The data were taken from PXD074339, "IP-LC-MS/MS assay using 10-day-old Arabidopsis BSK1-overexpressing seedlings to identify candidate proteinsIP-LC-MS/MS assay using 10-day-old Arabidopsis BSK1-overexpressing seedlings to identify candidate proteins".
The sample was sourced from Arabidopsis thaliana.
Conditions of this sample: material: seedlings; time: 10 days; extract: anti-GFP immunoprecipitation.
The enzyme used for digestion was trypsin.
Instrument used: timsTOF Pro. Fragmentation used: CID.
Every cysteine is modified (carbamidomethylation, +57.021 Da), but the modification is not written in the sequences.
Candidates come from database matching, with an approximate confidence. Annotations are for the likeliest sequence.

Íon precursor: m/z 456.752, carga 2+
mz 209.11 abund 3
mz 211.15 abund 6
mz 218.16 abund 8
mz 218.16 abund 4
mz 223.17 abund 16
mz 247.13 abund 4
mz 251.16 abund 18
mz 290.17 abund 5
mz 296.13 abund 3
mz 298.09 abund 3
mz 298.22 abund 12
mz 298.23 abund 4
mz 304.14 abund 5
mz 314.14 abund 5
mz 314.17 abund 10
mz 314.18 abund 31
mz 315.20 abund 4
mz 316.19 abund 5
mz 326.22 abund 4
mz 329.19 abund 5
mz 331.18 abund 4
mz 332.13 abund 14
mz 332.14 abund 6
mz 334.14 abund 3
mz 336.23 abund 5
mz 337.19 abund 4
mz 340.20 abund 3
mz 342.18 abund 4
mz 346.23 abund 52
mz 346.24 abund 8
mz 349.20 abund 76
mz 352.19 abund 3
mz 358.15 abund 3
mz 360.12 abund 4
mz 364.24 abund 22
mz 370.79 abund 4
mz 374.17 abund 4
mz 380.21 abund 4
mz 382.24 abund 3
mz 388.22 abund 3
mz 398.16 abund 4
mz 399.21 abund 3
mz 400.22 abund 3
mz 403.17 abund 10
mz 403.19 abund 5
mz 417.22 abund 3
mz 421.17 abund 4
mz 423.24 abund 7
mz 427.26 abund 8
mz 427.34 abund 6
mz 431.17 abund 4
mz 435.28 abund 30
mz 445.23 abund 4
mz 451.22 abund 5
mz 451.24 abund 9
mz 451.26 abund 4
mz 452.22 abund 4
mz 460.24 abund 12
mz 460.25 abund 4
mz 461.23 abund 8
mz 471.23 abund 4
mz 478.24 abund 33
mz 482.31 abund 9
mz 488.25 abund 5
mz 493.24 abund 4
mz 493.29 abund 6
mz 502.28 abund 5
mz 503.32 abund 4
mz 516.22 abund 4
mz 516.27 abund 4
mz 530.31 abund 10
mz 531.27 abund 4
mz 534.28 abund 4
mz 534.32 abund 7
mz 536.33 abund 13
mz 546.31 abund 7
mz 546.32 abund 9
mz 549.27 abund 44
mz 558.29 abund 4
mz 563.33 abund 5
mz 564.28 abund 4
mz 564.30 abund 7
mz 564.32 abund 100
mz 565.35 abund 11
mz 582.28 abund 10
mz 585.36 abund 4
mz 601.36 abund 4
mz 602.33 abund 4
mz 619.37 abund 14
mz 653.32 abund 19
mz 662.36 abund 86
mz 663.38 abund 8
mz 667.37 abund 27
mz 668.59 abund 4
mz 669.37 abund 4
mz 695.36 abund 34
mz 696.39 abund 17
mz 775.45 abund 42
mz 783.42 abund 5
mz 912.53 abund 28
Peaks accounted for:
y2 218.16
y3 349.20
y4 478.24
y5 549.27
y6 662.36
y7 775.45
b3 364.24
b4 435.28
b5 564.32
b6 695.36
y5-H2O 531.27
b3-H2O 346.23
b5-H2O 546.31
a6 667.37
internal-ILA 298.22
internal-LAE 314.18
internal-AEM 332.13
internal-AEMA 403.17
Possible identities:
1. HILAEMAK (99%)
Share of listed intensity explained: 56% | Bond coverage: 6 of 7 | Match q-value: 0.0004 | Precursor neutral mass: 911.489 Da